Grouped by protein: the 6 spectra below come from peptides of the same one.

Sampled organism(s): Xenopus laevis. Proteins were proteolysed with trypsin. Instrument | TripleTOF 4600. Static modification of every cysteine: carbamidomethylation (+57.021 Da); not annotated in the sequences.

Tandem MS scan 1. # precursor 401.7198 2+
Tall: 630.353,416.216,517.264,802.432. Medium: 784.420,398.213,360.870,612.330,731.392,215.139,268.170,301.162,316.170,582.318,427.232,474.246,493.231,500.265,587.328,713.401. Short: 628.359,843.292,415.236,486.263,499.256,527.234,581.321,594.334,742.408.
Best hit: ATLTPDGK [0.99]
Explained peaks: internal TL (215.139); b(3)-18 (268.170); y(4) (416.216); y(5)-18 (499.256); y(5) (517.264); y(6)-18 (612.330); y(6) (630.353); y(7) (731.392); parent (802.432)

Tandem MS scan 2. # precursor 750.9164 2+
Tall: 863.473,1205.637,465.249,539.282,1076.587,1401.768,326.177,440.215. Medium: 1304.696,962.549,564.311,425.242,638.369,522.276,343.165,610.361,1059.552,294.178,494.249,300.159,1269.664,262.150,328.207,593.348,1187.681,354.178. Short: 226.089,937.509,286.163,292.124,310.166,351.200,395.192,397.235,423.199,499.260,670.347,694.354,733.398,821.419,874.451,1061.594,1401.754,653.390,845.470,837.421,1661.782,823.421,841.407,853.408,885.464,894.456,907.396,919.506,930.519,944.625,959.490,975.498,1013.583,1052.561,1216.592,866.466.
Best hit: VPVENVIGEVGGGFK [0.99]
Explained peaks: y(2) (294.178); internal IGE (300.159); internal PVE (326.177); internal VEN (343.165); y(3) (351.200); b(4) (425.242); internal PVEN (440.215); y(5) (465.249); b(5) (539.282); y(6) (564.311); a(6) (610.361); b(6) (638.369); y(9)-18 (845.470); y(9) (863.473); b(9)-18 (919.506); b(9) (937.509); y(10) (962.549); y(11)-17 (1059.552); y(11) (1076.587); y(12) (1205.637); y(13) (1304.696); y(14) (1401.754)

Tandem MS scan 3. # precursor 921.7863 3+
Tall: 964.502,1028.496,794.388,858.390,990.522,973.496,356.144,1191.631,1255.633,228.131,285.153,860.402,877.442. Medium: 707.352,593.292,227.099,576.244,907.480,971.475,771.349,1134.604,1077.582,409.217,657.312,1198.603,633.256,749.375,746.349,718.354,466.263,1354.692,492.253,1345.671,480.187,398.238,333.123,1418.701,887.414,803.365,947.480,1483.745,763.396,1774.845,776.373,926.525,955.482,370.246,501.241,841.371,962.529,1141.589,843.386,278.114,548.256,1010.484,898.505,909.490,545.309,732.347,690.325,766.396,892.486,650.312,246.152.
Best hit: NLGLFGM(ox)QIPEEYGGLGLSNTM(ox)YAR [0.99]
Explained peaks: b(2) (228.131); y(2) (246.152); b(3) (285.153); b(4) (398.238); y(3) (409.217); b(5) (545.309); internal PEEYGG (633.256); y(5) (657.312); y(6)-64 (707.352); b(7)-17 (732.347); b(7) (749.375); y(6) (771.349); y(7)-64 (794.388); y(7)-17 (841.371); y(7) (858.390); b(8)-17 (860.402); b(8) (877.442); y(16)^2+ (887.414); y(8)-64 (907.480); b(9)-64 (926.525); a(9) (962.529); y(9)-64 (964.502); y(8) (971.475); b(9)-17 (973.496); b(9) (990.522); y(9)-18 (1010.484); y(9) (1028.496); y(10)-64 (1077.582); y(11)-64 (1134.604); y(10) (1141.589); y(12)-64 (1191.631); y(11) (1198.603); y(12) (1255.633); b(12) (1345.671); y(13)-64 (1354.692); y(13) (1418.701); y(14)-64 (1483.745); b(17)-18 (1774.845)

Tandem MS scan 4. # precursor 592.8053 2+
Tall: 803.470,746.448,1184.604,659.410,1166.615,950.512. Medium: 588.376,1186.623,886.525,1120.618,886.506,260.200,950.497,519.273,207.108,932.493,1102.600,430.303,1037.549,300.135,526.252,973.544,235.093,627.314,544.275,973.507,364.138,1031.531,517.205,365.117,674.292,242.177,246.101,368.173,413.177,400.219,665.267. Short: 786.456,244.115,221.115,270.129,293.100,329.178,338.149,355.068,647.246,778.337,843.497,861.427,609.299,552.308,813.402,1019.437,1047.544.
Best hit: FSM(ox)GSASAGIIK [0.99]
Explained peaks: y(2) (260.200); b(3)-18 (364.138); y(4) (430.303); y(11)^2+ (519.273); y(6) (588.376); y(7) (659.410); y(8) (746.448); y(9)-17 (786.456); y(9) (803.470); y(10)-64 (886.506); y(10)-18 (932.493); y(10) (950.497); y(11)-64 (973.544); y(11) (1037.549); parent (1184.604)

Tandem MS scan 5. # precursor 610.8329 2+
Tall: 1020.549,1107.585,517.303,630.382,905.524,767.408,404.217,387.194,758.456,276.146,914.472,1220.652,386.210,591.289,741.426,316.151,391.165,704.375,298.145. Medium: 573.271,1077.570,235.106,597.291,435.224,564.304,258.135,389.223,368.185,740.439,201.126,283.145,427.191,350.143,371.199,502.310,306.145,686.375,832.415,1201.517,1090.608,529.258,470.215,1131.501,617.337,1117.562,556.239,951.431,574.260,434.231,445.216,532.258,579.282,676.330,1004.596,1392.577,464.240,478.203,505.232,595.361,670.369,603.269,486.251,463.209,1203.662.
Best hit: LSDFQLIQEK [0.99]
Explained peaks: b(2) (201.126); b(3)-18 (298.145); b(3) (316.151); internal SDF (350.143); internal IQE (371.199); y(3)-18 (386.210); y(3)-17 (387.194); internal FQL (389.223); internal DFQ (391.165); y(3) (404.217); b(4)-18 (445.216); internal SDFQ (478.203); internal FQLI (502.310); y(4) (517.303); b(5)-18 (573.271); b(5)-17 (574.260); b(5) (591.289); y(5) (630.382); b(6) (704.375); y(6)-18 (740.439); y(6)-17 (741.426); y(6) (758.456); y(7) (905.524); y(8) (1020.549); y(9) (1107.585)

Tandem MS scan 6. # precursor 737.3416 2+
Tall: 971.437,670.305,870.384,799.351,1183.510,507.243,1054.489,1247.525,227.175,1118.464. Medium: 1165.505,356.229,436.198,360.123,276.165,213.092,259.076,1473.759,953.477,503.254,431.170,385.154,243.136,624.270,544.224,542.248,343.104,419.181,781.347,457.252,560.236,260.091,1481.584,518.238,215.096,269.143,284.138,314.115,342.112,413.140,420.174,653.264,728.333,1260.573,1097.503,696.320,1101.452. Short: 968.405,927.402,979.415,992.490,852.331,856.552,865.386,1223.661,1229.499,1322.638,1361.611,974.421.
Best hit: LIEM(ox)TAEYACTR [0.99]
Explained peaks: b(2) (227.175); internal IE (243.136); y(2) (276.165); y(3)-17 (419.181); y(3) (436.198); b(4) (503.254); y(4) (507.243); y(10)^2+ (624.270); y(5)-17 (653.264); y(5) (670.305); parent-18^2+ (728.333); y(6)-18 (781.347); y(6) (799.351); y(7) (870.384); y(8) (971.437); y(9)-17 (1101.452); y(9) (1118.464); y(10)-64 (1183.510); y(10)-18 (1229.499); y(10) (1247.525)

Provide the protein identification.
Complex I assembly factor ACAD9, mitochondrial (acad9.S, Q6DDF2).

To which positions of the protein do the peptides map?
NLGLFGMQIPEEYGGLGLSNTMYAR (104-128), ATLTPDGK (197-204), VPVENVIGEVGGGFK (281-295), FSMGSASAGIIK (306-317), LIEMTAEYACTR (319-330), LSDFQLIQEK (337-346).

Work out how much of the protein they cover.
Out of 622 residues, 82; that is 13%.